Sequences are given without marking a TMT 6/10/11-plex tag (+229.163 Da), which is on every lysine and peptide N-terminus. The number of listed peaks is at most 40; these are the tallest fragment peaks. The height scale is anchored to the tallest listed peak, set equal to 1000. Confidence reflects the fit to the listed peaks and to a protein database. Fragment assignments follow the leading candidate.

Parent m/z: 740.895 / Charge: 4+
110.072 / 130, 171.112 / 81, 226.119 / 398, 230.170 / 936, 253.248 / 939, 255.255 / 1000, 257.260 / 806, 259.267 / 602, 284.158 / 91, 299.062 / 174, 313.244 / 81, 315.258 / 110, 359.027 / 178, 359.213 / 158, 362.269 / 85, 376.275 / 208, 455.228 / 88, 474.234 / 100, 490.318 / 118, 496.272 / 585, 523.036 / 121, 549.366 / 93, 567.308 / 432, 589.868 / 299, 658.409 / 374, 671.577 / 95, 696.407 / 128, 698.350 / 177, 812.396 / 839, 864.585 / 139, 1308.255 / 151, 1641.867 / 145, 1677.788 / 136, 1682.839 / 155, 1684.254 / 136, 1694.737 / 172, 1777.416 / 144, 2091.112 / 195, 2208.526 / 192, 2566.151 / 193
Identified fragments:
y1 +K	376.275
y2 +N	490.318
y4 +PA	658.409
y6++ +YK	589.868
b1 +E	359.213
b2 +H	496.272
b3 +A	567.308
b3++	284.158
b4 +M	698.350
b5 +N	812.396
b6++ +P	455.228
internal TPQF	474.234
imm. H	110.072
intact tag	230.170
Assignment: EHAMNPTPQFTSPDYKPANK (almost certain)
Chemical formula: C124[13C]12H209N30[15N]3O38S
Theoretical neutral mass: 2959.5471 Da
Share of listed intensity explained: 41%
Source protein: NADPH-dependent aldehyde reductase 1 (KIW84_030484, A0A9D4XPH4)
Position in protein: 20-39
Neutral mass: 2959.551 Da

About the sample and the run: Organism of origin: Lathyrus oleraceus subsp. oleraceus. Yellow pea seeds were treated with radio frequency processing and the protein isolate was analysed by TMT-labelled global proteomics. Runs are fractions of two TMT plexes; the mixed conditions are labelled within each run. The proteins underwent trypsin digestion. Spectrometer: Q Exactive.